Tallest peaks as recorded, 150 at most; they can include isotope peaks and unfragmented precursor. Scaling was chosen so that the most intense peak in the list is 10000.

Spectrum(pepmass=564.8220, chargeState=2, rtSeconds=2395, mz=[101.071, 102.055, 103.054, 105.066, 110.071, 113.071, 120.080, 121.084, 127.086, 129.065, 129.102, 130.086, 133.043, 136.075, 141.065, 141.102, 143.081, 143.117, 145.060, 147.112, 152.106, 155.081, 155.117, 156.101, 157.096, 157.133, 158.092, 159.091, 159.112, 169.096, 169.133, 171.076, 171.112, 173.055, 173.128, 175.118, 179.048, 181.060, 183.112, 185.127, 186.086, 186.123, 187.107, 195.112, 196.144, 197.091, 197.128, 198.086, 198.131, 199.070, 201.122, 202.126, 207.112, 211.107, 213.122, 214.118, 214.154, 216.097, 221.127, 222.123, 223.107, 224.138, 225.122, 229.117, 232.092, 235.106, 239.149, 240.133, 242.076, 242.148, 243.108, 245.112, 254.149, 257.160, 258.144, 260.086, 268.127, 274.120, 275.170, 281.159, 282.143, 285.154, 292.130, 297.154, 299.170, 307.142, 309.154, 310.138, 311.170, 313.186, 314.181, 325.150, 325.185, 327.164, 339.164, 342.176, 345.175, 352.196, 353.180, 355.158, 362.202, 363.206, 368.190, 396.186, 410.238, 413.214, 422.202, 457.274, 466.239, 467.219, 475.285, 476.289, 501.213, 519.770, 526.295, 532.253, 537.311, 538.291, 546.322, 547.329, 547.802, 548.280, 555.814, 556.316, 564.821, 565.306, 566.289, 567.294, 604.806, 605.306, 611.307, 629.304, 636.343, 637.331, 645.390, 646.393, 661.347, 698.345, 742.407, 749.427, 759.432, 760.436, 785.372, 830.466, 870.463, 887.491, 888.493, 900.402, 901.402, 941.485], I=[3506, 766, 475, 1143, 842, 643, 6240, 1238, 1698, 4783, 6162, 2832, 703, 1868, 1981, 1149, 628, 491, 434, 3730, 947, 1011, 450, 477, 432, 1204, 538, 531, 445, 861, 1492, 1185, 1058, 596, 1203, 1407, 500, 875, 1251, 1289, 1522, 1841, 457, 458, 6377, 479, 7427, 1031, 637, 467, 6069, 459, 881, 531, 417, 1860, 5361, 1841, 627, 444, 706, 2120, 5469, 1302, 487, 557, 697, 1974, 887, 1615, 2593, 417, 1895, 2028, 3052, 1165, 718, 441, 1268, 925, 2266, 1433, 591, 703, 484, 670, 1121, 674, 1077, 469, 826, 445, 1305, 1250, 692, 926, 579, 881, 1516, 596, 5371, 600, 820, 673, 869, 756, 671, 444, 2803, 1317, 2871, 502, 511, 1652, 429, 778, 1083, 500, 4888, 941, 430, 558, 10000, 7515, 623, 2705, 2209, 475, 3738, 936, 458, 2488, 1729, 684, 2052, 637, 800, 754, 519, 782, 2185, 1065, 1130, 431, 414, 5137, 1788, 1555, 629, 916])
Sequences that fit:
#1 QLGANVALSQK | 99%
Share of listed intensity explained: 45%
Cleavages seen: 9 of 10
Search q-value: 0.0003
Species: Brugia malayi
What each peak is:
101.071 → a1
129.102 → y1-H2O
130.086 → y1-NH3
147.112 → y1
214.154 → a2
224.138 → b2-H2O
225.122 → b2-NH3
242.148 → b2
243.108 → int(GAN)
257.160 → y2-H2O
258.144 → y2-NH3
275.170 → y2
281.159 → b3-H2O
282.143 → b3-NH3
285.154 → int(ANV)
299.170 → b3
342.176 → int(GANV)
345.175 → y3-NH3
352.196 → b4-H2O
353.180 → b4-NH3
362.202 → y3
363.206 → y3 isotope
457.274 → y4-H2O
466.239 → b5-H2O
467.219 → b5-NH3
475.285 → y4
476.289 → y4 isotope
546.322 → y5
547.329 → y5 isotope
555.814 → prec-H2O^2+
556.316 → prec-H2O^2+ isotope
564.821 → prec^2+
636.343 → b7-H2O
637.331 → b7-NH3
645.390 → y6
646.393 → y6 isotope
742.407 → y7-NH3
749.427 → b8-H2O
759.432 → y7
760.436 → y7 isotope
830.466 → y8
870.463 → y9-NH3
887.491 → y9
888.493 → y9 isotope

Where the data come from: Sample organism: Brugia malayi. Recorded for this sample: material: microfilariae; time: microfilariae; treatment: PNGase F deglycosylation in 18O water; extract: total tryptic peptides (no enrichment). The proteins had been digested by trypsin. Mass spectrometer Q Exactive, fragmentation HCD.